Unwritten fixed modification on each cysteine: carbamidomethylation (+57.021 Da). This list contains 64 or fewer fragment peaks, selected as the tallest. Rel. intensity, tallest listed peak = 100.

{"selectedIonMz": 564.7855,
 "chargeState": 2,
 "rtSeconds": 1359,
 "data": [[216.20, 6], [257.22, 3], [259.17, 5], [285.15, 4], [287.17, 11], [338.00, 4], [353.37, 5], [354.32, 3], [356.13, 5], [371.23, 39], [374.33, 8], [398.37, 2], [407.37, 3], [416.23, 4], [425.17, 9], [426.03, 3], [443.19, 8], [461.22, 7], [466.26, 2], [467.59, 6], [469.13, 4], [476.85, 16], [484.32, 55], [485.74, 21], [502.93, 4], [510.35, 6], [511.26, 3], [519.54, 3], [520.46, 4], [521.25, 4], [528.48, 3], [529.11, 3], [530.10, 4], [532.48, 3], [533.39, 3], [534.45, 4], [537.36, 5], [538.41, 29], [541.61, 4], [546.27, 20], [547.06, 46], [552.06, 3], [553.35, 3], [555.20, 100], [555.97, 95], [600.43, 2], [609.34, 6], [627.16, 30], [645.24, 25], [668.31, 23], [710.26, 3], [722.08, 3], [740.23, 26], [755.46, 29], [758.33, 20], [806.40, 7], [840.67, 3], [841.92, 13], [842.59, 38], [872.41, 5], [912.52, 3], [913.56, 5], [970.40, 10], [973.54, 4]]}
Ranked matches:
1. SAGASSLAINTH (prob. 99%)
PTMs: none
Molecular formula: C46H77N15O18
Calculated mass: 1127.5571 Da
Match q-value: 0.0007
Specificity: one end was not made by the enzyme
Order not fixed by the main ion series: S1-A2
Assigned peaks: 216.20 is b3, 257.22 is y2, 259.17 is a4, 287.17 is b4, 356.13 is b5-H2O, 371.23 is y3, 374.33 is b5, 443.19 is b6-H2O, 461.22 is b6, 466.26 is y4-H2O, 476.85 is y10-H2O²⁺, 484.32 is y4, 485.74 is y10²⁺, 537.36 is y5-H2O, 538.41 is y5-NH3, 546.27 is a7, 555.20 is y5, 645.24 is b8, 668.31 is y6, 740.23 is b9-H2O, 755.46 is y7, 758.33 is b9, 842.59 is y8, 872.41 is b10, 913.56 is y9, 970.40 is y10, 973.54 is b11

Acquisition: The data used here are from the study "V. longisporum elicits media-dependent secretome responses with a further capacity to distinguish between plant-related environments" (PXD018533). The material is from Verticillium longisporum. The proteins underwent trypsin digestion. The measurements used LTQ Orbitrap Velos as the mass spectrometer and CID for fragmentation. Fragment m/z values are accurate only to about 0.5.